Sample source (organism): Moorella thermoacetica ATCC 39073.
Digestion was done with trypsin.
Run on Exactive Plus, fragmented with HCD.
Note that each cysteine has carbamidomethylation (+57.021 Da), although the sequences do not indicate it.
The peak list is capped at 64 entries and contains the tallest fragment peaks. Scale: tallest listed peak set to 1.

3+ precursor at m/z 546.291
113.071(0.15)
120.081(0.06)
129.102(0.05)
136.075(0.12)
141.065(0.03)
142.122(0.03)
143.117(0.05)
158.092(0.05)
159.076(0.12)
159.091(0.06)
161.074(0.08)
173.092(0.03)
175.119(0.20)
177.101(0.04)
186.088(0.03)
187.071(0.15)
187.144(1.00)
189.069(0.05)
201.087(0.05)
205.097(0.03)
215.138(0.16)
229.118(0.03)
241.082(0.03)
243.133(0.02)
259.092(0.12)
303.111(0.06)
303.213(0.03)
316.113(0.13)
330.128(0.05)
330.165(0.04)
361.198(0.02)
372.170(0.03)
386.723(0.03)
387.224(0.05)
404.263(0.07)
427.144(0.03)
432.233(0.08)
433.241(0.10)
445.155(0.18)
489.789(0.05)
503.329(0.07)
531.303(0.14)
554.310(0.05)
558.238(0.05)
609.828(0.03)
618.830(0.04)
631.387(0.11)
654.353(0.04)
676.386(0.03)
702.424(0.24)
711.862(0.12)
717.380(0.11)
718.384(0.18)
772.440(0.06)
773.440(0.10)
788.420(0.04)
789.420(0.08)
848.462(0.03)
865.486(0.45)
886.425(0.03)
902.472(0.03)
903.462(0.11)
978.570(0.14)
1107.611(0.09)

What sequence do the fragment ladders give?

The precursor, m/z 546.291 with charge state 3+, has neutral mass 1635.851 Da.

With water plus a proton (19.018) as the starting point, the y ladder from the C-terminus reads:
y1 175.119: +156.101 = R
y2 303.213: +128.094 = K
y3 404.263: +101.050 = T
y4 503.329: +99.066 = V
y5 631.387: +128.058 = Q
y6 702.424: +71.037 = A
y7 865.486: +163.062 = Y
y8 978.570: +113.084 = L/I
y9 1107.611: +129.041 = E
From the last y ion to the intact peptide (MH+): 529.25 = an open gap

b series, N-terminal residue first, counted from a proton (1.007):
b2 215.138: +214.131 = possibly L/I + T (order not shown)
b3 330.165: +115.027 = D

Joining the ladders at b 330.165 and y 1107.611: 200.09 = possibly A + E (order not shown)

Putting the steps together: [214.131]D[200.09]ELYAQVTKR. This is not a full sequence. L = Leu or Ile.

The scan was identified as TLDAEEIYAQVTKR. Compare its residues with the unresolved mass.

TL weighs 214.132, for the gap of 214.131.
AE weighs 200.080, for the gap of 200.09.
Calculated mass 1635.847 Da; observed 1635.851 Da.

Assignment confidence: 99%
Interpreted peaks: a2 187.144 | y7 865.486 | y6 702.424 | y1 175.119 | int(DAEE) 445.155 | b2 215.138 | int(DA) 187.071 | y8 978.570 | int(DAE) 316.113 | Y immonium 136.075 | y12²⁺ 711.862 | int(EE) 259.092 | int(DA-CO) 159.076 | y5 631.387 | y9 1107.611 | y4 503.329 | y3 404.263 | int(AE) 201.087 | y1-NH3 158.092 | int(AEE) 330.128 | y8²⁺ 489.789 | y9²⁺ 554.310 | y10²⁺ 618.830 | y11²⁺ 654.353 | b3 330.165 | int(LD) 229.118 | y7-NH3 848.462 | int(EE-H2O) 241.082 | int(AE-CO) 173.092 | y10-H2O²⁺ 609.828 | y2 303.213 | int(EI) 243.133